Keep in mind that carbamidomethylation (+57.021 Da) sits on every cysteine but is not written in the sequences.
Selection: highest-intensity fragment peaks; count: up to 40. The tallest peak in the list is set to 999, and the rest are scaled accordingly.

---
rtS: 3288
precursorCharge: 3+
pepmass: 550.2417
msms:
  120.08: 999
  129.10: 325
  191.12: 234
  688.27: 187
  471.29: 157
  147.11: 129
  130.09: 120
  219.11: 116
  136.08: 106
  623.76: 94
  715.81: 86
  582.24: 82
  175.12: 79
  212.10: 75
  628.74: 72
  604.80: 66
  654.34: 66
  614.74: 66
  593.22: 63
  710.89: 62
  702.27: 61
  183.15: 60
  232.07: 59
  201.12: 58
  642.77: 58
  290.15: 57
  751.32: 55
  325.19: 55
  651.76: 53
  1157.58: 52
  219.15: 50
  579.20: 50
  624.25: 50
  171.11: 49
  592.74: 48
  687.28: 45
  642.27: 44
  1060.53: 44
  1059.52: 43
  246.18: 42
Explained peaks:
* 147.11 = y1 +K
* 246.18 = y2 +V
* 592.74 = y10(2+)
* 642.27 = y11(2+) +V
* 715.81 = y12(2+) +F
* 751.32 = y13(2+) +A
* 219.11 = b2 +FA
* 129.10 = y1-18
* 130.09 = y1-17
* 191.12 = a2
* 120.08 = immonium F
* 642.77 = y11(2+) isotope
Peptide call: FAFVSPCNANQEVK with a calcium ion in place of two protons (+37.947 Da) (unlocalised) (40%)
Observed mass: 1647.703 Da

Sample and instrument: The sample was taken from Dreissena polymorpha. For digestion, trypsin was used. Run on Q Exactive.